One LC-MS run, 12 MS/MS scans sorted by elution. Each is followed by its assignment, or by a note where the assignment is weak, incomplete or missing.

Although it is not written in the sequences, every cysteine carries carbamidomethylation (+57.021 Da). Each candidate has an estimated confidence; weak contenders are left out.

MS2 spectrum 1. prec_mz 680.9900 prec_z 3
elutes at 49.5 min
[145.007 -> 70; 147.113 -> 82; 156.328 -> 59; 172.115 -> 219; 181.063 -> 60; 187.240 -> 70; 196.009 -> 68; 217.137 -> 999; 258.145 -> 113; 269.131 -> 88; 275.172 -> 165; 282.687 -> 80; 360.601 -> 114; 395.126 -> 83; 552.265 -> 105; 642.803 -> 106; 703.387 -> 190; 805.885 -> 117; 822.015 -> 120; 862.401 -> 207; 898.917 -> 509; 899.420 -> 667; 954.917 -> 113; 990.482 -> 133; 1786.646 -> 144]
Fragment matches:
147.113 → y1+
217.137 → a2+
258.145 → y2-NH3+
275.172 → y2+
805.885 → y14++
862.401 → y8+
898.917 → y16++
899.420 → y16++ 13C
990.482 → y9+
Top hit: MIGETNEYIKGQSEADQK
Match probability: 90%
Alternative assignments: none found
Formula: C85H137N23O33S
Precursor error: +0.6 ppm
Backbone bonds with an ion: 6 of 17
Protein match: DAF-16/FOXO Controlled, germline Tumor affecting (dct-16, Q9XX57)

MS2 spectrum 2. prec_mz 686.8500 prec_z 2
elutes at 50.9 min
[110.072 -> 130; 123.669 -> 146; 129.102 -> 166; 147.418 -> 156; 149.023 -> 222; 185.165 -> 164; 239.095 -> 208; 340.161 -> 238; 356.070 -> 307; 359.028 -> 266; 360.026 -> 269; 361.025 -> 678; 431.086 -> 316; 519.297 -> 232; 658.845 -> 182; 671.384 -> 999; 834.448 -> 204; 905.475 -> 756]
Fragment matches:
340.161 → b5+
671.384 → y6+
834.448 → y7+
905.475 → y8+
Top hit: GPGGAQAYPALSQR
Match probability: 90%
Alternative assignments: none found
Formula: C59H93N19O19
Precursor error: -3.0 ppm
Backbone bonds with an ion: 4 of 13
Protein match: IST1 homolog (istr-1, G5ECX8)

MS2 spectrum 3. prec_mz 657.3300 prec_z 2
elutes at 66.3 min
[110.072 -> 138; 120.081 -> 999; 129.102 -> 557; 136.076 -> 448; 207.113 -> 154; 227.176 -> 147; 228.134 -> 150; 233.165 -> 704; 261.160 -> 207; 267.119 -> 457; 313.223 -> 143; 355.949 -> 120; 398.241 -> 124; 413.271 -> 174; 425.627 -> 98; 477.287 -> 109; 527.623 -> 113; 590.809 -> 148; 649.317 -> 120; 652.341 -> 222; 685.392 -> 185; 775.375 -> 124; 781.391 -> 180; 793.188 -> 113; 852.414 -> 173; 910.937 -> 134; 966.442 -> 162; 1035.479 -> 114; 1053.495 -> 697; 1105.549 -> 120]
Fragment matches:
120.081 → imm. F
233.165 → a2+
261.160 → b2+
652.341 → y5+
781.391 → y6+
852.414 → y7+
1035.479 → y9-H2O+
1053.495 → y9+
Top hit: IFSNAEFQTTR
Match probability: 90%
Alternative assignments: none found
Formula: C58H88N16O19
Precursor error: +3.3 ppm
Backbone bonds with an ion: 4 of 10
Protein match: Calpain catalytic domain-containing protein (clp-7, Q9N4B1)

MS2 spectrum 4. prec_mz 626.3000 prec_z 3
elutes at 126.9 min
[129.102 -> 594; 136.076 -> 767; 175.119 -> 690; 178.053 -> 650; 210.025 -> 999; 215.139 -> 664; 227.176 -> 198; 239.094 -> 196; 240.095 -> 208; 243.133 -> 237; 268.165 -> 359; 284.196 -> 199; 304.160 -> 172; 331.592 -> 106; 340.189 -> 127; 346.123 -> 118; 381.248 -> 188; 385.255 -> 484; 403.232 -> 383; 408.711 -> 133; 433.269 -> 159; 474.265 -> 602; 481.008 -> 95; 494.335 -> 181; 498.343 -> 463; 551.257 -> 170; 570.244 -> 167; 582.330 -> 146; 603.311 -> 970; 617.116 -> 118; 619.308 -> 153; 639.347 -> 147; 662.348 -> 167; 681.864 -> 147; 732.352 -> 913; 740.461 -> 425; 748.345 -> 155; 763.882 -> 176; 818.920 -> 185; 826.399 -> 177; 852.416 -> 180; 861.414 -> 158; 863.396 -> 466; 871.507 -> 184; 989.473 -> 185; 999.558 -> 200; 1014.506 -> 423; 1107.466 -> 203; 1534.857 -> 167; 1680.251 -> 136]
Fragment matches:
175.119 → y1+
304.160 → y2+
403.232 → y3+
474.265 → y4+
603.311 → y5+
639.347 → b6-H2O+
732.352 → y6+
863.396 → y7+
1014.506 → b9+
1107.466 → y9+
Top hit: GKLEQTLDEMEEAVER
Match probability: 99%
Alternative assignments: none found
Formula: C77H129N21O31S
Precursor error: -5.4 ppm
Backbone bonds with an ion: 8 of 15
Protein match: Myosin-1 (myo-1, P02567)

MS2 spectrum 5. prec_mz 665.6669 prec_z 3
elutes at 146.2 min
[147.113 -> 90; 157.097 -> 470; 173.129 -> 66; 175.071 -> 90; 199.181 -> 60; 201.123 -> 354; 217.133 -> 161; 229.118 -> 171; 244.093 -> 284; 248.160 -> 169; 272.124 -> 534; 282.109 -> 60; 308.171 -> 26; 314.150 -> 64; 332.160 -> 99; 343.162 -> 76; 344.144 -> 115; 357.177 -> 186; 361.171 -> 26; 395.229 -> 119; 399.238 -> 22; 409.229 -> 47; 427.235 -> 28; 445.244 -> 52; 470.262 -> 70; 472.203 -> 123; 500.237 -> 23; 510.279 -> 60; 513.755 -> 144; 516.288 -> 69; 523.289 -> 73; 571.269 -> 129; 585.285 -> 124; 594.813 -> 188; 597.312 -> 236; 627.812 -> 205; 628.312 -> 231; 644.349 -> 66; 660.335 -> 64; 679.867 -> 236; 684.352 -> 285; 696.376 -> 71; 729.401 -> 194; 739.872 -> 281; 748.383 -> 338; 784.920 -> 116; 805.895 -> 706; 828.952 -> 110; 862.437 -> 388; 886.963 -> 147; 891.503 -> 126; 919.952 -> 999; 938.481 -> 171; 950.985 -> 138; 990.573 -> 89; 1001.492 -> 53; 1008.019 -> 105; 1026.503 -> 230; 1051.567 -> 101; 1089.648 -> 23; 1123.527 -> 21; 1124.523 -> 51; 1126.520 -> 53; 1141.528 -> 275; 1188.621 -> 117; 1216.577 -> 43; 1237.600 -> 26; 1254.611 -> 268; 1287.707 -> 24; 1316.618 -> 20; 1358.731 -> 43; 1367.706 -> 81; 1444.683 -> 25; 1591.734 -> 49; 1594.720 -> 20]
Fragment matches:
147.113 → y1+
157.097 → b2+
201.123 → internal DL-CO
229.118 → internal DL
244.093 → internal DQ
248.160 → y2+
272.124 → b3+
344.144 → internal DLD
357.177 → internal LDQ
395.229 → y3+
470.262 → internal LDQL
472.203 → internal DLDQ
500.237 → b5+
513.755 → y8++
523.289 → y4+
571.269 → y9++
627.812 → y10++
628.312 → y10++ 13C
684.352 → y11++
739.872 → y12-NH3++
748.383 → y12++
805.895 → y13++
862.437 → y14++
919.952 → y15++
1026.503 → y8+
1123.527 → y9-H2O+
1141.528 → y9+
1254.611 → y10+
1367.706 → y11+
Top hit: GVDLDQLLDMSREQFTK
Match probability: 99%
Alternative assignments: none found
Formula: C85H139N23O30S
Precursor error: +0.5 ppm
Backbone bonds with an ion: 12 of 16
Protein match: Small ribosomal subunit protein uS19 (rps-15, Q9XVP0)

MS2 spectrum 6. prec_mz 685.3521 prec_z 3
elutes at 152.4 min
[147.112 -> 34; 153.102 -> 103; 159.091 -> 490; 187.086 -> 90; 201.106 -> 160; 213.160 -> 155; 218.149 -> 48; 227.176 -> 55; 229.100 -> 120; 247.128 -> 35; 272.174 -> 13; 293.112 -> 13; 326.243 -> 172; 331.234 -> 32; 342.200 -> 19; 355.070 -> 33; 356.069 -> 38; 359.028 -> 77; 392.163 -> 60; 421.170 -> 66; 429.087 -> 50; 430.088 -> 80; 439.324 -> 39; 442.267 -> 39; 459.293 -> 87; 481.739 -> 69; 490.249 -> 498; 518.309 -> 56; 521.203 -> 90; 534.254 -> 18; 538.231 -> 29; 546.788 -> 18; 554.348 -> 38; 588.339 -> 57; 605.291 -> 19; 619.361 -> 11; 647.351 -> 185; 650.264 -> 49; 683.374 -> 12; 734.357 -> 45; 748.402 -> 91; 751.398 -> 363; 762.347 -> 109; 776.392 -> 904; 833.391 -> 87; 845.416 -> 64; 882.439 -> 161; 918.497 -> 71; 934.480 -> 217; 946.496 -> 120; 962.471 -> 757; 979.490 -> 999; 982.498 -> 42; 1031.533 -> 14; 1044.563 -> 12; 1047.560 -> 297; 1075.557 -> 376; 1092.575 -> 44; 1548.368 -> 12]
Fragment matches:
147.112 → y1+
159.091 → imm. W
201.106 → internal PM-CO
218.149 → y2+
229.100 → internal PM
293.112 → internal YE
331.234 → y3+
392.163 → internal PMY
421.170 → internal YEQ
442.267 → y4-NH3+
459.293 → y4+
481.739 → b7++
490.249 → y8++
518.309 → b4+
521.203 → internal PMYE
534.254 → internal YEQL
546.788 → y9++
588.339 → y5+
647.351 → b5+
748.402 → a6+
751.398 → y6+
762.347 → internal PMYEQL
776.392 → b6+
882.439 → y7+
934.480 → a7+
962.471 → b7+
979.490 → y8+
1047.560 → a8+
1075.557 → b8+
1092.575 → y9+
Top hit: RLTFEEWLPMYEQLAK
Match probability: 99%
Alternative assignments: none found
Formula: C96H144N22O26S
Precursor error: +0.1 ppm
Backbone bonds with an ion: 12 of 15
Protein match: Myosin, essential light chain (mlc-3, P53014)

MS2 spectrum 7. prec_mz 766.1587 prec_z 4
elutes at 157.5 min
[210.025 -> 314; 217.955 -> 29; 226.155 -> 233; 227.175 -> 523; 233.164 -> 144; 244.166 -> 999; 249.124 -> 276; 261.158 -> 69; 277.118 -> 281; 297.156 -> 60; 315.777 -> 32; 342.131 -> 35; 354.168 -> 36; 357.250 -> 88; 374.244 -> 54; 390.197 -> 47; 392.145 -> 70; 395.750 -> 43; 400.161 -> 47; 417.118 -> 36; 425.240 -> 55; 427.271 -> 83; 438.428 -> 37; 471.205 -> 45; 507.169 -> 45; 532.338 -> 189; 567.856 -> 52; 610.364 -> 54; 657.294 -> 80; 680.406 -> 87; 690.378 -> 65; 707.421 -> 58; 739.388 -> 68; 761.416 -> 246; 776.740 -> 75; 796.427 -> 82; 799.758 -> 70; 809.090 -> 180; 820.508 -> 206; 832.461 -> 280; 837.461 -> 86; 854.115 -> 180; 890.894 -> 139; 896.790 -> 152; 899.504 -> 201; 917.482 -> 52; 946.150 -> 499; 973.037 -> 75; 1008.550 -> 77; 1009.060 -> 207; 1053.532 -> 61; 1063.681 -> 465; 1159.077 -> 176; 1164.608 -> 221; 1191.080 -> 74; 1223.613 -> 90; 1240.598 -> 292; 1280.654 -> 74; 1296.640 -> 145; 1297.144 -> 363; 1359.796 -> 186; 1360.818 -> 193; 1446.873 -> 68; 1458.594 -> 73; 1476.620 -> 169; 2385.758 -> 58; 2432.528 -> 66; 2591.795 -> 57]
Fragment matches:
226.155 → y2-H2O+
227.175 → b2+
244.166 → y2+
297.156 → internal PQA
357.250 → y3+
374.244 → b3+
392.145 → internal FED
400.161 → internal FHD
427.271 → y7++
507.169 → internal FEDD
532.338 → y9++
567.856 → y10++
680.406 → y12++
707.421 → internal PIHFLV
896.790 → y24+++
899.504 → y16++
973.037 → y17++
1008.550 → y18++
1063.681 → y9+
1359.796 → y12+
1446.873 → y13+
Top hit: IIFEDDEALAFHDVSPQAPIHFLVIPK
Match probability: 90%
Alternative assignments: none found
Formula: C145H217N33O40
Precursor error: +3.1 ppm
Backbone bonds with an ion: 12 of 26
Protein match: Histidine triad nucleotide-binding protein 1 (hint-1, P53795)

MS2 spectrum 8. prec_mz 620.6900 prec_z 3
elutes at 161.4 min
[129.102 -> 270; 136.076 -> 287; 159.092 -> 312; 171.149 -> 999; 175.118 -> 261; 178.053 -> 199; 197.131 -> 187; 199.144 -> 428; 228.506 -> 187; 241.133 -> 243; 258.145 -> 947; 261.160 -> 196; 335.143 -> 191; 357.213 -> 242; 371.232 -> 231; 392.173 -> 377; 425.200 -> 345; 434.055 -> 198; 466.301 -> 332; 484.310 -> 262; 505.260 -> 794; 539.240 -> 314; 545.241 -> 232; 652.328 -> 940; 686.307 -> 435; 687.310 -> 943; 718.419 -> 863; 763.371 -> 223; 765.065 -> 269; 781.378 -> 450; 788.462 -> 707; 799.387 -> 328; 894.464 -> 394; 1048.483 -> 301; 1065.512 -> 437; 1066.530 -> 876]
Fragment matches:
129.102 → y1-H2O+
171.149 → a2+
199.144 → b2+
258.145 → y2-H2O+
357.213 → b4+
371.232 → internal SAVL
505.260 → y4+
652.328 → y5+
763.371 → y6-H2O+
781.378 → y6+
894.464 → y7+
1048.483 → y9-NH3+
1065.512 → y9+
Top hit: VVSAVLLLGNLEFTQEK
Match probability: 90%
Alternative assignments: none found
Formula: C85H142N20O26
Precursor error: +4.2 ppm
Backbone bonds with an ion: 7 of 16
Protein match: Myosin-11 (nmy-1, Q20641)
Looks chimeric with: SLFSAHFPGILFFGCR (3+), giving y1+ 175.118, y3+ 392.173, y4+ 539.240, y5+ 686.307, y6+ 799.387

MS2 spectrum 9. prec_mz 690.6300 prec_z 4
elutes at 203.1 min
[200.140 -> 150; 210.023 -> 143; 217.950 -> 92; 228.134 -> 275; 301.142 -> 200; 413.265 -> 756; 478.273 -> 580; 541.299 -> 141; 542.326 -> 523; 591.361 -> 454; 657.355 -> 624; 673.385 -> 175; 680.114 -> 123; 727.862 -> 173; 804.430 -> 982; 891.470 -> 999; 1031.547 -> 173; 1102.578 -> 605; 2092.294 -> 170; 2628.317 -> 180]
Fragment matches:
200.140 → internal LN-CO
228.134 → internal LN
478.273 → b5+
542.326 → y5+
591.361 → b6+
657.355 → y6+
804.430 → y7+
891.470 → b9+
1031.547 → y9+
1102.578 → y10+
Top hit: HIGVAIGDQILNLAEIANLFDGPQLK
Match probability: 90%
Alternative assignments: none found
Formula: C125H203N33O37
Precursor error: -3.9 ppm
Backbone bonds with an ion: 8 of 25
Protein match: Fumarylacetoacetase (fah-1, Q94272)

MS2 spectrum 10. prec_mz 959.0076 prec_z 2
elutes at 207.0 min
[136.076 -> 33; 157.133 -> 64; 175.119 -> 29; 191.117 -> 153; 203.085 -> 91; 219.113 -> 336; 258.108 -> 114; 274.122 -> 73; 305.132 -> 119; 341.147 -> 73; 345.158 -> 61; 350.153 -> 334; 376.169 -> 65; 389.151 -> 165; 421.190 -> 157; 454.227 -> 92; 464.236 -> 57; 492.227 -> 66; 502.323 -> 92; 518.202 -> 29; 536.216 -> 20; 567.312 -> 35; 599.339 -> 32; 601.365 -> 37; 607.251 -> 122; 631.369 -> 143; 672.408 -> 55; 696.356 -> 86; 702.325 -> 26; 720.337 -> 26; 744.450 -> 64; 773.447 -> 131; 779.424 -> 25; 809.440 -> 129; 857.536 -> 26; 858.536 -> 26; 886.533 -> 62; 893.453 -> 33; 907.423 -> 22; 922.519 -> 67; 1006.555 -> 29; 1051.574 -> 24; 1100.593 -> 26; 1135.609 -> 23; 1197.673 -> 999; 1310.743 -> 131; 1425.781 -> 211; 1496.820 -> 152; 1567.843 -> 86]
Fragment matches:
191.117 → a2+
203.085 → internal MA
219.113 → b2+
258.108 → internal AAD
274.122 → internal MAA
341.147 → internal PNE
350.153 → b3+
389.151 → internal MAAD
421.190 → b4+
454.227 → internal LPNE
492.227 → b5+
502.323 → y4+
567.312 → internal PNELI
599.339 → y10++
607.251 → b6+
631.369 → y5+
696.356 → internal PNELIE
702.325 → b7-H2O+
720.337 → b7+
744.450 → y6+
857.536 → y7+
858.536 → y7+ 13C
1197.673 → y10+
1425.781 → y12+
1496.820 → y13+
1567.843 → y14+
Top hit: AFMAADLPNELIELLEK
Match probability: 99%
Alternative assignments: none found
Formula: C87H141N19O27S
Precursor error: +2.2 ppm
Backbone bonds with an ion: 10 of 16
Protein match: Probable clathrin heavy chain 1 (chc-1, P34574)

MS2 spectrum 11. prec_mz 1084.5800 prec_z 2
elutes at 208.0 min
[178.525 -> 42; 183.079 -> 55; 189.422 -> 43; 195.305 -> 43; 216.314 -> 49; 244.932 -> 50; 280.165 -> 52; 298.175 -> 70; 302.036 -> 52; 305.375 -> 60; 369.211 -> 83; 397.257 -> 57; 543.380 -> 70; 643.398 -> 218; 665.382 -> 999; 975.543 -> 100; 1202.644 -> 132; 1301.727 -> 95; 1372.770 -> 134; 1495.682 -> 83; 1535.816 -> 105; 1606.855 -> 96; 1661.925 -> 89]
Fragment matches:
280.165 → internal PSL-H2O
298.175 → internal PSL
369.211 → internal PSLA
975.543 → y9+
1202.644 → y11+
1301.727 → y12+
1372.770 → y13+
1535.816 → y14+
1606.855 → y15+
Top hit: YTPSLAYAVVQELDSTILGK
Match probability: 90%
Alternative assignments: none found
Formula: C99H158N22O32
Precursor error: +1.9 ppm
Backbone bonds with an ion: 6 of 19
Protein match: DUF7596 domain-containing protein (C01B10.11, Q3Y3Z9)

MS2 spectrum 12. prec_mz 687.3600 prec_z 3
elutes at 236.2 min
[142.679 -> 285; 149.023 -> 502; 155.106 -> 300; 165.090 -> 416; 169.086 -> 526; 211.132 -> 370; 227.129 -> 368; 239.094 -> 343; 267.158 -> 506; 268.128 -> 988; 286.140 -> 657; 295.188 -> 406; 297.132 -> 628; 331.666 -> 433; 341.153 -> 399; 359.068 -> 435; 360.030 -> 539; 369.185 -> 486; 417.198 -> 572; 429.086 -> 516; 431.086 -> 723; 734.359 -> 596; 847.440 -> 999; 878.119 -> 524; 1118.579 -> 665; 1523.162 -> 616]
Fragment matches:
268.128 → b3-H2O+
286.140 → b3+
734.359 → y6+
847.440 → y7+
1118.579 → y10+
Top hit: [Acetyl]-AATITDDIVATVLESIEEK
Match probability: 60%
Alternative assignments: none found

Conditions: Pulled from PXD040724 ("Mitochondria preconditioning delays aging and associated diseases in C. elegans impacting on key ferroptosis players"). The origin of the sample is Caenorhabditis elegans. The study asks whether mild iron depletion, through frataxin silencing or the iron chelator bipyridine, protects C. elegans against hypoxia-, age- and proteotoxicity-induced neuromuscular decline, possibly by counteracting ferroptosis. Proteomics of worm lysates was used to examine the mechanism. The sample: material: whole worms; extract: tryptic digest of worm lysate. Peptides were generated by digestion with trypsin. Instrument | Q Exactive.